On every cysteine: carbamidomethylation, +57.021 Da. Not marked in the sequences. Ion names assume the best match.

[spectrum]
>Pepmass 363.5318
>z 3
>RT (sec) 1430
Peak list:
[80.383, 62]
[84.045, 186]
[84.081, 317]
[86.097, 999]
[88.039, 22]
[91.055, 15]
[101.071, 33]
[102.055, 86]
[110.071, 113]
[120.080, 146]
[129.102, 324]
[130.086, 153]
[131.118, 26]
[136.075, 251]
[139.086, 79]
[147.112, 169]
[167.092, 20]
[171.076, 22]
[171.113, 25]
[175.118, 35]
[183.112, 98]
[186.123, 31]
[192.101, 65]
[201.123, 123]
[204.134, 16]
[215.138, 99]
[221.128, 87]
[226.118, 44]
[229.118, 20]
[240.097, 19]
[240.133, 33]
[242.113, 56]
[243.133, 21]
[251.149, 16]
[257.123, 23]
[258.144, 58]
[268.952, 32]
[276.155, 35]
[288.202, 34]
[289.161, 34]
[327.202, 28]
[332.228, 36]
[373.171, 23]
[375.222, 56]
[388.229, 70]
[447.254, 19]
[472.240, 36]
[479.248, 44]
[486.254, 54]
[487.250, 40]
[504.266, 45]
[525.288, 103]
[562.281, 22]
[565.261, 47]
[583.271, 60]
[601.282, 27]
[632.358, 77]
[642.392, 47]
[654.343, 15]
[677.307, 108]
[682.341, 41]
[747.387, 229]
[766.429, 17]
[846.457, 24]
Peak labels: 84.05 Imm-E-H2O, 84.08 Imm-K-NH3, 86.10 Imm-L/I, 88.04 Imm-D, 102.06 Imm-E, 129.10 y1-H2O+, 130.09 y1-NH3+, 147.11 y1+, 215.14 a2+, 243.13 b2+, 258.14 y2-H2O+, 276.16 y2+, 373.17 internal DKE, 375.22 y3+, 472.24 internal EVDK, 479.25 y8-H2O++, 486.25 y4-H2O+, 504.27 y4+, 632.36 y5+, 747.39 y6+, 846.46 y7+
Putative IDs: {"IEVDKEVEK": "99%"}
Formula: C47H81N11O18 | Mass error: -2.3 ppm | Backbone bonds with an ion: 7 of 8 | Order taken from the database: I1-E2
Likely interfering peptide: YTFDDDGKK/3 at m/z 363.50, with 332.23 y3+, 447.25 y4+, 562.28 y5+, 677.31 y6+

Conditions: Taxonomy: Schistosoma mansoni. The sample: material: esophageal fragment of adult worm; time: adult, 45 days after mouse infection. The enzyme used for digestion was trypsin. The mass spectrometer used for acquisition was Q Exactive HF.